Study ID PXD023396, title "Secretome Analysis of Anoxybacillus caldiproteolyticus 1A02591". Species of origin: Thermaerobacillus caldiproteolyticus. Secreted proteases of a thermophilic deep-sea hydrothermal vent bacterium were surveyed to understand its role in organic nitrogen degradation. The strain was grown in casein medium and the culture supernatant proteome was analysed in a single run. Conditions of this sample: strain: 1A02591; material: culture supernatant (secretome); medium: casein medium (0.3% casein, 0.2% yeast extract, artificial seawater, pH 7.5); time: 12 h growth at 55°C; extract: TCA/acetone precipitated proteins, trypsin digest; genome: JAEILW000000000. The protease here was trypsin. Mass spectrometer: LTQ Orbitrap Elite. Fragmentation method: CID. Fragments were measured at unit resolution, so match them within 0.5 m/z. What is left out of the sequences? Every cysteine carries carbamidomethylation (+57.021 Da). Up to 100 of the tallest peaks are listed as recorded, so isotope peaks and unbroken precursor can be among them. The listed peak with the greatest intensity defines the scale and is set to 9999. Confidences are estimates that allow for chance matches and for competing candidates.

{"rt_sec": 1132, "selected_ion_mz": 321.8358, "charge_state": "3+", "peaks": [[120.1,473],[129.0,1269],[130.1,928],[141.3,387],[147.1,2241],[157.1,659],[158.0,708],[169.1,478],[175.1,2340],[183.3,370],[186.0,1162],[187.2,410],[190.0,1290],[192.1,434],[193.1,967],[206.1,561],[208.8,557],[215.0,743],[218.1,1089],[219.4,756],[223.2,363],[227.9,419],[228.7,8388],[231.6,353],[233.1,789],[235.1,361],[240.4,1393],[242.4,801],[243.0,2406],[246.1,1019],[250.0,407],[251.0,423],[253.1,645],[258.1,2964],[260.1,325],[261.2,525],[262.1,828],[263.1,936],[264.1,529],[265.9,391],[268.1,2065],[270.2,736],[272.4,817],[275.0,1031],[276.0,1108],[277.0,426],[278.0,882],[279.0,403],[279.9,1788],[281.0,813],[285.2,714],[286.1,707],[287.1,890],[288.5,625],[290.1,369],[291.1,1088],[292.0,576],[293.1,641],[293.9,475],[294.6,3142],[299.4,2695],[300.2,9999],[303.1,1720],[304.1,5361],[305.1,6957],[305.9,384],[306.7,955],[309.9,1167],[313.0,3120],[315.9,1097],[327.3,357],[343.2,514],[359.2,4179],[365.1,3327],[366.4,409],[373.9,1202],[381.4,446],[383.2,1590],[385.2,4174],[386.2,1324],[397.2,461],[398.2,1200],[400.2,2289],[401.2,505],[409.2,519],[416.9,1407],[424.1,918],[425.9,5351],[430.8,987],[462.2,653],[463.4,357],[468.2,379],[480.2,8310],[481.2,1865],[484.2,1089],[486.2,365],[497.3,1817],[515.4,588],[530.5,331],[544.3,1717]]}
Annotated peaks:
- y1+, 147.1
- y2+, 218.1
- b2+, 270.2
- b5++, 300.2
- y3+, 365.1
- b6++, 373.9
- b3+, 385.2
- b3+ isotope, 386.2
- y7++, 425.9
- y4+, 480.2
- y4+ isotope, 481.2
- b4+, 484.2
Potential peptides:
1. IRDVDM[+15.9949]AK (near certain, 99%)
Calculated monoisotopic mass: 962.4855 Da | Intensity explained: 28% | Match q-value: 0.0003 | From protein: Flagellin (HNR31_001396, A0A7W0BXJ9) | Location: 229-236 | Organism: Thermaerobacillus caldiproteolyticus | Precursor neutral mass: 962.486 Da